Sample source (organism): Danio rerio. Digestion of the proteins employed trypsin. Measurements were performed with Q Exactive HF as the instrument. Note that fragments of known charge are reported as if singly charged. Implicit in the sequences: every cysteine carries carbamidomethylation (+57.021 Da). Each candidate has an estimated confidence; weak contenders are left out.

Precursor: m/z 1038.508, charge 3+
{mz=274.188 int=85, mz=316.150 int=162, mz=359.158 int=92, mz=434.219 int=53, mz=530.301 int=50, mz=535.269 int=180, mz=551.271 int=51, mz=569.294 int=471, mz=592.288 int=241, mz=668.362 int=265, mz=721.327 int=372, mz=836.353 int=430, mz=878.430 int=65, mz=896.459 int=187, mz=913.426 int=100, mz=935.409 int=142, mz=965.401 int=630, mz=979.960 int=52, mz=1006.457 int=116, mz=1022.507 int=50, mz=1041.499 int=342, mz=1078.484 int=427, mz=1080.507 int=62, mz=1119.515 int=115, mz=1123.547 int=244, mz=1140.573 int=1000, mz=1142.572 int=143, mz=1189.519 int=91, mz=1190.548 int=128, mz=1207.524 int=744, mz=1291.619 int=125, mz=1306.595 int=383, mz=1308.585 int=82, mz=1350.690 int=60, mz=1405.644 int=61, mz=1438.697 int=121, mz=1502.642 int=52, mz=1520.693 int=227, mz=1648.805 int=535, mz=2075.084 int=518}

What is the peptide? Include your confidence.
WLGDQLAEQVPLSGVDVVELEDEGTCVR (99%)

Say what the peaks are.
- 1140.573: b10
- 1207.524: y10
- 965.401: y8
- 569.294: int(PLSGVD)
- 836.353: y7
- 1078.484: y9
- 1306.595: y11
- 721.327: y6
- 1041.499: b9
- 1123.547: b10-NH3
- 592.288: y5
- 1520.693: y13
- 535.269: y4
- 359.158: int(SGVD)
- 1189.519: y10-H2O
- 274.188: y2
- 1350.690: b12
- 434.219: y3